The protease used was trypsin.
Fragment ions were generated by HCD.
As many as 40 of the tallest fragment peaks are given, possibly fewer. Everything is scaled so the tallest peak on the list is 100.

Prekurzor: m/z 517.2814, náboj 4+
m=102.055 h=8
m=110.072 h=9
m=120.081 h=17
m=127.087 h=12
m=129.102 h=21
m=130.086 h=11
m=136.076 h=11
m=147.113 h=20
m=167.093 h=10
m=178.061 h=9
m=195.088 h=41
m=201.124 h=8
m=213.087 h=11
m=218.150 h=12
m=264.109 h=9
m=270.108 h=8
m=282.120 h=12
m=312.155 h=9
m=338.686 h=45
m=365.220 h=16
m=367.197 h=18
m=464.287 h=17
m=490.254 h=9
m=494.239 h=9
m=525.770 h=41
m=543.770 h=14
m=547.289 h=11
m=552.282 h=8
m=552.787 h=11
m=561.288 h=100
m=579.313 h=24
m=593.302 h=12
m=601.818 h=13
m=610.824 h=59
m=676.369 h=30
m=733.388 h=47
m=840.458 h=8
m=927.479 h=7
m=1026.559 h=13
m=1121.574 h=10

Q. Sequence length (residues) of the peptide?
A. The peptide is 20 residues long.

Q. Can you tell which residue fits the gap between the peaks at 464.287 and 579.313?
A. The separation is 115.026, consistent with aspartate (D) at residue mass 115.027.

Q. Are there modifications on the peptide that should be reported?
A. Nope.

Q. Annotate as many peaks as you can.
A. imm(E) = 102.055 | imm(H) = 110.072 | imm(F) = 120.081 | y1-H2O+ = 129.102 | y1-NH3+ = 130.086 | y1+ = 147.113 | a2+ = 167.093 | b2+ = 195.088 | y2-NH3+ = 201.124 | internal PD = 213.087 | y2+ = 218.150 | b3-H2O+ = 264.109 | internal GPD = 270.108 | b3+ = 282.120 | internal PDV = 312.155 | y6++ = 338.686 | y3+ = 365.220 | y7++ = 367.197 | y4+ = 464.287 | b9++ = 490.254 | b10++ = 525.770 | b11-H2O++ = 552.282 | b11++ = 561.288 | y5+ = 579.313 | b12-H2O++ = 601.818 | b12++ = 610.824 | y6+ = 676.369 | y7+ = 733.388 | b11+ = 1121.574

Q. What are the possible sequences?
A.
1. GHSVEEALRAAVIGPDVFAK, probability 0.99

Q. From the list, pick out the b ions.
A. b2, b3, b9, b10, b11 and b12.

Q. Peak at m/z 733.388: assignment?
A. The peak at m/z 733.388 is y7+: the last 7 residues (GPDVFAK), charge 1+.

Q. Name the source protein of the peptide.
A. Epiplakin (EPPK1, P58107), residues 661 to 680.

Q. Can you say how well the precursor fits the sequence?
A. m/z calculated: 517.2812. Resulting error: +0.4 ppm.